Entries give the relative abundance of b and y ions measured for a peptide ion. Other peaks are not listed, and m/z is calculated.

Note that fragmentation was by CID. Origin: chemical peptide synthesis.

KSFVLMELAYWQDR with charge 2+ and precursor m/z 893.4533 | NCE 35
290.15 4 y2
363.20 2 b3
418.20 13 y3
418.22 13 b7^2+
462.27 12 b4
476.24 4 y7^2+
510.28 2 b9^2+
540.76 1 y8^2+
575.36 23 b5
604.28 65 y4
606.28 2 y9^2+
662.82 3 y10^2+
684.85 1 b11^2+
706.40 33 b6
712.36 2 y11^2+
767.35 99 y5
806.40 3 b13^2+
829.41 5 y13^2+
835.44 32 b7
838.38 100 y6
948.52 52 b8
951.47 65 y7
1019.56 58 b9
1080.51 65 y8
1182.62 40 b10
1211.55 94 y9
1324.64 69 y10
1368.70 16 b11
1423.70 11 y11
1496.76 8 b12
1570.77 10 y12
1611.79 14 b13
1657.80 23 y13

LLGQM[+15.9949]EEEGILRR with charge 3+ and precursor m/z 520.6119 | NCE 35
166.11 1 y2^2+
175.12 1 y1
227.18 5 b2
284.20 1 b3
307.71 1 y5^2+
331.22 1 y2
372.23 1 y6^2+
412.26 1 b4
436.75 1 y7^2+
444.30 1 y3
501.27 1 y8^2+
557.39 1 y4
559.29 1 b5
574.79 4 y9^2+
614.41 1 y5
638.82 2 y10^2+
667.33 100 y11^2+
688.33 1 b6
693.36 1 b12^2+
723.87 9 y12^2+
743.45 1 y6
817.38 1 b7
872.49 1 y7
946.42 1 b8
1001.54 1 y8
1003.44 1 b9
1116.52 1 b10

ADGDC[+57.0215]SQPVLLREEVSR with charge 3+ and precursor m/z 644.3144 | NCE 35
187.07 1 b2
244.09 2 b3
262.15 1 y2
310.16 1 y5^2+
359.12 6 b4
361.22 2 y3
388.21 6 y6^2+
444.75 11 y7^2+
490.26 1 y4
501.29 15 y8^2+
519.15 6 b5
550.82 2 y9^2+
599.35 100 y10^2+
606.18 2 b6
619.30 3 y5
663.38 25 y11^2+
706.90 40 y12^2+
721.34 1 b13^2+
734.24 6 b7
785.86 1 b14^2+
786.91 69 y13^2+
831.29 2 b8
835.40 1 b15^2+
844.43 11 y14^2+
872.94 60 y15^2+
888.49 1 y7
930.36 5 b9
930.45 5 y16^2+
1001.57 1 y8
1043.45 1 b10
1156.53 1 b11

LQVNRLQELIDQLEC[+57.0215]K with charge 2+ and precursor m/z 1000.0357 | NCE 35
307.14 10 y2
341.22 1 b3
436.19 6 y3
455.26 1 b4
491.28 2 b8^2+
547.82 4 b9^2+
549.27 10 y4
574.29 1 y9^2+
604.36 3 b10^2+
611.36 8 b5
638.32 1 y10^2+
677.33 32 y5
724.45 8 b6
725.90 3 b12^2+
772.91 2 y12^2+
782.45 5 b13^2+
792.36 37 y6
829.93 6 y13^2+
846.97 3 b14^2+
852.51 23 b7
879.46 8 y14^2+
905.44 13 y7
943.49 3 y15^2+
981.55 28 b8
1018.52 14 y8
1094.63 24 b9
1147.57 10 y9
1207.72 56 b10
1275.62 4 y10
1322.74 100 b11
1388.71 5 y11
1450.80 16 b12
1544.81 1 y12
1563.89 18 b13
1658.85 2 y13
1692.93 32 b14
1757.92 1 y14
1852.96 2 b15

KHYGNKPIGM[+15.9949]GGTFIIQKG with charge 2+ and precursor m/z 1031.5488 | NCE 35
332.19 2 y3
429.22 6 b3
445.28 10 y4
486.25 3 b4
498.27 3 b9^2+
534.28 2 y10^2+
558.36 3 y5
600.29 12 b5
600.30 12 b11^2+
619.33 2 y12^2+
679.34 1 b13^2+
705.43 4 y6
728.38 30 b6
752.87 3 b14^2+
806.48 8 y7
809.41 13 b15^2+
817.44 5 y16^2+
825.44 5 b7
863.50 4 y8
865.96 29 b16^2+
898.97 39 y17^2+
920.52 16 y9
929.99 57 b17^2+
938.52 41 b8
967.50 100 y18^2+
994.03 73 b18^2+
995.54 20 b9
1067.56 2 y10
1124.58 13 y11
1142.58 7 b10
1199.60 2 b11
1237.66 1 y12
1256.62 3 b12
1334.71 43 y13
1357.67 5 b13
1462.81 5 y14
1504.74 4 b14
1576.85 2 y15
1617.82 15 b15
1633.87 12 y16
1730.90 15 b16
1796.94 7 y17
1858.96 2 b17
1934.00 1 y18

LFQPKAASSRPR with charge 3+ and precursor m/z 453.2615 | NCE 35
136.59 1 y2^2+
175.12 1 y1
258.16 1 y4^2+
261.16 15 b2
272.17 2 y2
301.67 1 y5^2+
337.19 1 y6^2+
343.21 1 b6^2+
372.71 2 y7^2+
389.22 11 b3
422.24 1 b8^2+
428.27 1 y3
436.76 5 y8^2+
465.76 1 b9^2+
485.28 100 y9^2+
486.27 61 b4
543.81 2 b10^2+
549.31 49 y10^2+
592.33 1 b11^2+
602.34 1 y5
614.37 3 b5
622.85 9 y11^2+
673.37 1 y6
685.40 1 b6
744.41 1 y7
843.47 1 b8
872.51 1 y8

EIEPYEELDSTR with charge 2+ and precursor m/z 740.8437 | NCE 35
243.13 3 b2
276.17 3 y2
363.20 8 y3
372.18 8 b3
425.20 1 y7^2+
469.23 1 b4
478.23 16 y4
506.73 3 y8^2+
555.26 100 y9^2+
591.31 16 y5
619.78 25 y10^2+
632.29 4 b5
676.32 4 y11^2+
720.35 23 y6
761.34 4 b6
849.39 16 y7
890.38 3 b7
1003.46 3 b8
1012.46 3 y8
1109.51 78 y9
1118.49 1 b9
1205.52 1 b10
1238.55 16 y10
1306.57 1 b11
1351.64 1 y11

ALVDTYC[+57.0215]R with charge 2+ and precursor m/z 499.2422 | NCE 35
175.12 5 y1
185.13 33 b2
284.20 23 b3
300.13 1 y4^2+
335.15 8 y2
357.65 1 y5^2+
399.22 12 b4
407.18 54 y6^2+
463.72 8 y7^2+
498.21 1 y3
599.26 24 y4
663.33 4 b6
714.29 100 y5
813.36 100 y6
823.37 6 b7
926.44 1 y7

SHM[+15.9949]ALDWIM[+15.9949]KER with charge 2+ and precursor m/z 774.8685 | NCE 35
225.10 7 b2
304.16 6 y2
372.13 13 b3
429.18 4 b7^2+
432.26 9 y3
443.17 16 b4
497.24 6 y7^2+
556.25 31 b5
559.24 5 b9^2+
579.29 25 y4
589.31 14 y9^2+
623.29 6 b10^2+
662.82 58 y10^2+
671.28 69 b6
687.81 5 b11^2+
692.38 17 y5
731.35 58 y11^2+
857.36 10 b7
878.46 100 y6
970.45 14 b8
993.48 45 y7
1106.57 21 y8
1117.48 7 b9
1177.60 25 y9
1245.58 6 b10
1324.64 17 y10
1374.62 19 b11

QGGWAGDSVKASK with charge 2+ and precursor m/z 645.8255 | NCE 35
186.09 1 b2
234.14 12 y2
243.11 5 b3
305.18 25 y3
310.19 1 y6^2+
396.22 6 y8^2+
429.19 9 b4
431.74 9 y9^2+
433.28 19 y4
493.74 1 b10^2+
500.23 12 b5
529.26 3 b11^2+
532.35 9 y5
553.29 41 y11^2+
557.25 4 b6
572.77 27 b12^2+
581.80 21 y12^2+
619.38 74 y6
672.27 9 b7
734.40 16 y7
759.31 1 b8
791.43 100 y8
858.37 5 b9
862.46 73 y9
986.47 8 b10
1048.54 11 y10
1057.51 7 b11
1105.56 8 y11
1144.54 9 b12
1162.59 4 y12

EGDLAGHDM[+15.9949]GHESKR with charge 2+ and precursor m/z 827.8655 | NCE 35
302.10 1 b3
303.21 1 y2
390.25 15 y3
398.17 1 b8^2+
430.71 1 y7^2+
486.22 3 b5
488.22 3 y8^2+
519.29 8 y4
543.24 1 b6
556.75 7 y9^2+
620.78 13 y11^2+
633.25 1 b12^2+
656.35 4 y5
677.32 100 y12^2+
680.30 17 b7
713.37 16 y6
734.83 9 y13^2+
763.34 31 y14^2+
860.40 60 y7
942.36 4 b9
975.43 26 y8
999.38 2 b10
1112.49 9 y9
1136.44 4 b11
1169.51 20 y10
1240.55 2 y11
1265.49 9 b12
1352.52 2 b13
1353.63 1 y12
1480.61 13 b14
1525.68 1 y14